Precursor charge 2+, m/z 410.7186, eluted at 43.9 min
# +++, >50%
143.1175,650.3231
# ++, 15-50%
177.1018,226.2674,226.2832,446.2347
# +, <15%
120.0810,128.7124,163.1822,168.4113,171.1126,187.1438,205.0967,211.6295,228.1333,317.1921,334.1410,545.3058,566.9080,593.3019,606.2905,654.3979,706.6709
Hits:
  GIGFEAAR (very high)
Mods: none; Elemental formula: C36H57N11O11; Error: -1.5 ppm; Share of listed intensity explained: 72%; Measured neutral mass: 819.423 Da; Order not fixed by the main ion series: G1-I2, A6-R8
Assignments: Imm-F (120.0810) | a2 (143.1175) | b2 (171.1126) | internal GF-28 (177.1018) | internal GF (205.0967) | b3 (228.1333) | y3 (317.1921) | internal GFE (334.1410) | y4 (446.2347) | y5 (593.3019) | y6 (650.3231)

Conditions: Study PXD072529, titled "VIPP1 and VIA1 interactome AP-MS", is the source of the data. Organisms in this study: Synechocystis sp. PCC 6803 and Chlamydomonas reinhardtii. The peptides result from digestion with trypsin. How were the ions fragmented? By HCD.